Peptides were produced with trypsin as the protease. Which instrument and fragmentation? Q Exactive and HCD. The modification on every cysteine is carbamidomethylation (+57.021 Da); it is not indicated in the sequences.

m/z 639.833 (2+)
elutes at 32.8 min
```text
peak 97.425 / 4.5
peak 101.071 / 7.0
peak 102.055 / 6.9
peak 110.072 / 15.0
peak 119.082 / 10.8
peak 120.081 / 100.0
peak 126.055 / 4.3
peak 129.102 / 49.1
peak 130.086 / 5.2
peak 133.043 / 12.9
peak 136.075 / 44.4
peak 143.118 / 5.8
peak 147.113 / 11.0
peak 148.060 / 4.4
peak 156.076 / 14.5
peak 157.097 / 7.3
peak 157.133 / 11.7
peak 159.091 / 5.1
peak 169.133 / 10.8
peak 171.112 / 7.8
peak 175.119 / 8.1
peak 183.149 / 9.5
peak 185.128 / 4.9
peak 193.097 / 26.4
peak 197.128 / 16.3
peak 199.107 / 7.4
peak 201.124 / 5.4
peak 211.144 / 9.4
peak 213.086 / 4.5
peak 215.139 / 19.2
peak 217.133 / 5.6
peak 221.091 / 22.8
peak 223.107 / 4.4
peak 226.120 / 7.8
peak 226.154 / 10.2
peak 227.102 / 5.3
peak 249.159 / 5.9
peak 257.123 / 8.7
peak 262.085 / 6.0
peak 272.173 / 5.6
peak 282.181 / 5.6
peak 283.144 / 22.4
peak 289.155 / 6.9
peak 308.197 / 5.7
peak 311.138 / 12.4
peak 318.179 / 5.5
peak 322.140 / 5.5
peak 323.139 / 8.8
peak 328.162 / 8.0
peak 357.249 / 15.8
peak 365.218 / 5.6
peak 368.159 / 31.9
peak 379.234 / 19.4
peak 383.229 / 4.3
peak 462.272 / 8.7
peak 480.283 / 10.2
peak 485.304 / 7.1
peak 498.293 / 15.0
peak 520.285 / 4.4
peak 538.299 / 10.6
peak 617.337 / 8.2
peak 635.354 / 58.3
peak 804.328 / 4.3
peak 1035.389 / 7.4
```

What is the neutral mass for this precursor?
Using (m/z − 1.00728) × 2, the mass is 1277.651 Da.

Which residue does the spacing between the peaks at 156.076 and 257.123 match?
It works out to 101.047, which fits threonine (T) (residue mass 101.048).

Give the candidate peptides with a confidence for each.
* GYFYIPPLATH	99%

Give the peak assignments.
110.072  imm H
120.081  imm F
136.075  imm Y
156.076  y1
157.133  internal LA-CO
183.149  internal IP-CO
185.128  internal LA
193.097  a2
211.144  internal IP
221.091  b2
257.123  y2
282.181  internal PLA
283.144  internal YF-CO
308.197  internal IPP
311.138  internal YF
318.179  y6(2+)
328.162  y3
368.159  b3
379.234  internal PPLA
383.229  internal PLAT
480.283  internal PPLAT
520.285  y5-H2O
538.299  y5
617.337  y6-H2O
635.354  y6

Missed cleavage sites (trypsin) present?
Count: 0.

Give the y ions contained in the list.
y1, y2, y3, y5 and y6.

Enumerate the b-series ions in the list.
b2 and b3.